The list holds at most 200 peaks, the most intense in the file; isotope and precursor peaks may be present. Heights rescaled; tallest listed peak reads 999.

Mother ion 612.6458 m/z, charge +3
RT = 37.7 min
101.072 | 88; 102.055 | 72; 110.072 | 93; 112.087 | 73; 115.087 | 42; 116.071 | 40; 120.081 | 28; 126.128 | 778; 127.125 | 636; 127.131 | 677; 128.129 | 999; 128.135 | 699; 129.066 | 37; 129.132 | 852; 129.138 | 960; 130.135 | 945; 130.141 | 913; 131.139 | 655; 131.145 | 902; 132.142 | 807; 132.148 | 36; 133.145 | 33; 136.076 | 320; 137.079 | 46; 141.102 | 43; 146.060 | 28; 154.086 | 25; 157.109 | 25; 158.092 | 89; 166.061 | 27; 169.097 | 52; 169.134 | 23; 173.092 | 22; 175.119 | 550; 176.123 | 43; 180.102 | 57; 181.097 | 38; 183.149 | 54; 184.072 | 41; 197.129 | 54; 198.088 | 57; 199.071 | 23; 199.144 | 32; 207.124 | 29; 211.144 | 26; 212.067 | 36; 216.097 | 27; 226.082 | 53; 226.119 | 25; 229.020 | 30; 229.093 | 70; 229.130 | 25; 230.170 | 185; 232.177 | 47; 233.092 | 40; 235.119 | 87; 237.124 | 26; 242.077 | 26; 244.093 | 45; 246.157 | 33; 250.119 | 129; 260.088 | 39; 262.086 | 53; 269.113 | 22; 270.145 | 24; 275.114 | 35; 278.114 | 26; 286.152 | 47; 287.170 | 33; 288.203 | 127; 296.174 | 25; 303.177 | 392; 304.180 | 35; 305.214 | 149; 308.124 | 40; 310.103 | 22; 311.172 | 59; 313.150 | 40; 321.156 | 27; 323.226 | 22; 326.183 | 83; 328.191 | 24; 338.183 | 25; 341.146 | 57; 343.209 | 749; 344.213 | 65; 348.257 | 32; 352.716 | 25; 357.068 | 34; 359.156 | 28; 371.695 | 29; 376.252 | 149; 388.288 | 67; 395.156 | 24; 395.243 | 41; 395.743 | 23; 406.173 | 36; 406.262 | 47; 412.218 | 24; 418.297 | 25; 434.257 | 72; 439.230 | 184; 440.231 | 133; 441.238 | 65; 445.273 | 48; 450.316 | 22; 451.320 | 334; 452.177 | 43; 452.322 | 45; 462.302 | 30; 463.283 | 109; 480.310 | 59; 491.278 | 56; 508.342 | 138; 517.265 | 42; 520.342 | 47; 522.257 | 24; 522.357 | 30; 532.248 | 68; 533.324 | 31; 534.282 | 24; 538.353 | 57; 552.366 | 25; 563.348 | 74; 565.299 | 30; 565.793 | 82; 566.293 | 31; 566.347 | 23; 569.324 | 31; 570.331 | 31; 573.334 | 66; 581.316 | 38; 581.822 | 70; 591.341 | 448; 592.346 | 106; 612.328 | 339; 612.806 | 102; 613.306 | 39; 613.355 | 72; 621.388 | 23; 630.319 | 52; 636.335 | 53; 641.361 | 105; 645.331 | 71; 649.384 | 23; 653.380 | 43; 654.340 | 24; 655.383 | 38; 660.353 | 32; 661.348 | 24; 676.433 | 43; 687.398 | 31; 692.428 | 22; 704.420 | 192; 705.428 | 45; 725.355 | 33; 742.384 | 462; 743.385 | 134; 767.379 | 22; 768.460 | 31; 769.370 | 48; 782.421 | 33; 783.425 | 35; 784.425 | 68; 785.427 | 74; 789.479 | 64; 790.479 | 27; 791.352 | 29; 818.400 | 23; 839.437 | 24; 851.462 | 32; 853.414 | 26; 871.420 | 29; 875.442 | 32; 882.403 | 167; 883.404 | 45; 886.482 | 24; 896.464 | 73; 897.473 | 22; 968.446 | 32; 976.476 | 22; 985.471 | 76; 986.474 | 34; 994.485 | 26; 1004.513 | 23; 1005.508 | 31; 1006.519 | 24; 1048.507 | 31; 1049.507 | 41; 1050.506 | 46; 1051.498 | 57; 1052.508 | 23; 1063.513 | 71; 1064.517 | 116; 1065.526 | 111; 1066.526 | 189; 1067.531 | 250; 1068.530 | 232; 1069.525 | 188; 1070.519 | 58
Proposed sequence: (+304.21)-ASQLM(+15.99)NEPLNDQR (99%)
PTMs: a TMTpro tag on the N-terminus and oxidation on M5; Molecular formula: C69[13C]7H127N21[15N]2O27S; Theoretical neutral mass: 1834.9168 Da; Precursor mass error: -0.7 ppm; Intensity explained: 60%; Bonds covered: 11 of 12; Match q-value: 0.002
Fragment matches: [(101.07, "imm Q"), (102.06, "imm E"), (112.09, "imm R-17"), (126.13, "reporter ion"), (127.13, "reporter ion"), (127.13, "reporter ion"), (128.13, "reporter ion"), (128.14, "reporter ion"), (129.13, "reporter ion"), (129.14, "reporter ion"), (130.14, "reporter ion"), (130.14, "reporter ion"), (131.14, "reporter ion"), (131.15, "reporter ion"), (132.14, "reporter ion"), (132.15, "reporter ion"), (133.15, "reporter ion"), (157.11, "y1-18"), (158.09, "y1-17"), (175.12, "y1"), (176.12, "y1 iso1"), (286.15, "y2-17"), (303.18, "y2"), (304.18, "y2 iso1"), (305.21, "intact tag"), (341.15, "internal-NEP"), (348.26, "a1"), (371.70, "y6^2+"), (376.25, "b1"), (445.27, "b2-18"), (463.28, "b2"), (532.25, "y4"), (563.35, "a3"), (573.33, "b3-18"), (591.34, "b3"), (592.35, "b3 iso1"), (645.33, "y5"), (676.43, "a4"), (687.40, "b4-17"), (704.42, "b4"), (705.43, "b4 iso1"), (725.36, "y6-17"), (742.38, "y6"), (743.39, "y6 iso1"), (851.46, "b5"), (853.41, "y7-18"), (871.42, "y7"), (968.45, "y8-17"), (985.47, "y8"), (986.47, "y8 iso1")]

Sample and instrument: Taxon: Arabidopsis thaliana. The protein sample was treated with trypsin for digestion. Instrument = Q Exactive HF; fragmentation = HCD.